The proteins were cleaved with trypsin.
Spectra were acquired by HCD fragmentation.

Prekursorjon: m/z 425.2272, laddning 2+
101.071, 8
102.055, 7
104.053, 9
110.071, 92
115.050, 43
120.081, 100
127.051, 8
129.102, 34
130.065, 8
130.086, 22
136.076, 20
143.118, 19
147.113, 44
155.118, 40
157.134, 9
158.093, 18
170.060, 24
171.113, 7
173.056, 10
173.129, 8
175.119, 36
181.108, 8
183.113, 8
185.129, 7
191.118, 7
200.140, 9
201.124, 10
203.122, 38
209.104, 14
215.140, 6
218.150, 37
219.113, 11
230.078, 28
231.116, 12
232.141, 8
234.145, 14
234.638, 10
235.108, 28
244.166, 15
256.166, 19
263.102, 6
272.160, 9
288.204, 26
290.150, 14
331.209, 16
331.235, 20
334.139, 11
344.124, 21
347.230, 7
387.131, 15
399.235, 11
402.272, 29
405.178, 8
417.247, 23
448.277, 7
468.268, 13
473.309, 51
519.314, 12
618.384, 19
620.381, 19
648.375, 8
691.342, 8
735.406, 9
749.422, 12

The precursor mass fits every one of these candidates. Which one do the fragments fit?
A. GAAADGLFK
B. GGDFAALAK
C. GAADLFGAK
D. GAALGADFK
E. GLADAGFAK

Option B, GGDFAALAK.

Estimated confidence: 0.99
Ion assignments: 147.11 is y(1) +K; 218.15 is y(2) +A; 331.24 is y(3) +L; 402.27 is y(4) +A; 473.31 is y(5) +A; 620.38 is y(6) +F; 735.41 is y(7) +D; 115.05 is b(2) +GG; 230.08 is b(3) +D; 129.10 is y(1)-H2O; 130.09 is y(1)-NH3; 200.14 is y(2)-H2O; 201.12 is y(2)-NH3; 256.17 is int AAL; 290.15 is int FAA; 334.14 is int DFA; 405.18 is int DFAA; 120.08 is imm(F)